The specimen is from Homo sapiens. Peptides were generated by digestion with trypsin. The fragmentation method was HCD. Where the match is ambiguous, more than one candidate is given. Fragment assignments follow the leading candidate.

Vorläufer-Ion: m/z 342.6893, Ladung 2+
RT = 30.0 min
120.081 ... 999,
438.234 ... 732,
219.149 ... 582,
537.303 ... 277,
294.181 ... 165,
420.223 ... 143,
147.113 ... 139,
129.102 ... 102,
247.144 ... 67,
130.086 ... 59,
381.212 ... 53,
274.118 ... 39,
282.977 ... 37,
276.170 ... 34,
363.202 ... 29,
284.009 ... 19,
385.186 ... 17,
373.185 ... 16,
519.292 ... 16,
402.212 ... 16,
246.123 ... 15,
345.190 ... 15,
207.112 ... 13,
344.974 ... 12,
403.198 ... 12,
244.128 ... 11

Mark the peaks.
* 120.081 = Imm-F
* 129.102 = y1-H2O
* 130.086 = y1-NH3
* 147.113 = y1
* 219.149 = a2
* 244.128 = int. VGS
* 247.144 = b2
* 276.170 = a3
* 294.181 = y2
* 363.202 = y3-H2O
* 373.185 = b4-H2O
* 381.212 = y3
* 420.223 = y4-H2O
* 438.234 = y4
* 519.292 = y5-H2O
* 537.303 = y5

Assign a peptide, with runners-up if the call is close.
FVGSFK
Probability correct: 0.99
Runners-up: none close

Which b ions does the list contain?
b2.

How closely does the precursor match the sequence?
Error -0.3 ppm vs. calculated m/z 342.6894.